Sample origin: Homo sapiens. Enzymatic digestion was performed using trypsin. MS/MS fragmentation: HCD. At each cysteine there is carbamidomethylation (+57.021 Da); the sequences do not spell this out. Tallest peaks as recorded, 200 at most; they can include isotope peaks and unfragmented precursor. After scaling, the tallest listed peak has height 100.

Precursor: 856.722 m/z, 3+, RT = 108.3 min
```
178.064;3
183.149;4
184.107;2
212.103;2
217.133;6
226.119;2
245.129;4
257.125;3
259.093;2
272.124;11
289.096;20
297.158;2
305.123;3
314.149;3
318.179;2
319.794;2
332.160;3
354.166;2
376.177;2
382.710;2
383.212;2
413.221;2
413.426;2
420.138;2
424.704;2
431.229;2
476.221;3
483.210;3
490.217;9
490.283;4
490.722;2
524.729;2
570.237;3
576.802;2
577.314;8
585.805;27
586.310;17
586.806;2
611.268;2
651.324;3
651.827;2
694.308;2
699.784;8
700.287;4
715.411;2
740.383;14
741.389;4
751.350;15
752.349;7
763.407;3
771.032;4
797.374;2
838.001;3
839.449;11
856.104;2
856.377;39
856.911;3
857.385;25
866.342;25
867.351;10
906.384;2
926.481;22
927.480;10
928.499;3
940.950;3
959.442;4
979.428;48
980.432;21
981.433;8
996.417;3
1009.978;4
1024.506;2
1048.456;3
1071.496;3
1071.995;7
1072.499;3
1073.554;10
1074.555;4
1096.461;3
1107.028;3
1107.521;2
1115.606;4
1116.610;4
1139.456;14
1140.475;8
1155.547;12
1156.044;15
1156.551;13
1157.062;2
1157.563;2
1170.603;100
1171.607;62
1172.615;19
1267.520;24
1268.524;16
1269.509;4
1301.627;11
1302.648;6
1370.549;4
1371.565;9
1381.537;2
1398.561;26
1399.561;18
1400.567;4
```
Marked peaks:
490.283	y4
577.314	y5
740.383	y6
839.449	y7
926.481	y8
1073.554	y9
1170.603	y10
585.805	y10²⁺
1301.627	y11
651.324	y11²⁺
272.124	b2
866.342	b6
979.428	b7
490.217	b7²⁺
1139.456	b8
570.237	b8²⁺
1267.520	b9
1398.561	b10
699.784	b10²⁺
996.417	b15²⁺
576.802	y10-H2O²⁺
1381.537	b10-NH3
906.384	b14-NH3²⁺
217.133	internal PF-CO
245.129	internal PF
289.096	internal CQ
314.149	internal PFS-H2O
332.160	internal PFS
420.138	internal CQM
431.229	internal PFSV
490.722	b7²⁺ isotope
586.310	y10²⁺ isotope
651.827	y11²⁺ isotope
700.287	b10²⁺ isotope
741.389	y6 isotope
867.351	b6 isotope
927.480	y8 isotope
980.432	b7 isotope
981.433	b7 2nd isotope
1074.555	y9 isotope
1171.607	y10 isotope
1172.615	y10 2nd isotope
1268.524	b9 isotope
1399.561	b10 isotope
1400.567	b10 2nd isotope
Ranking:
- (carb)-EVYRCDICQMPFSVYSTLEK	secure
Modifications: carbamylation on the N-terminus | Calculated mass: 2567.1495 Da | Intensity explained: 69% | Cleavages seen: 12 of 19 | Source protein: B-cell lymphoma/leukemia 11B (BCL11B, Q9C0K0) | Position in protein: 852-871 | Measured neutral mass: 2567.144 Da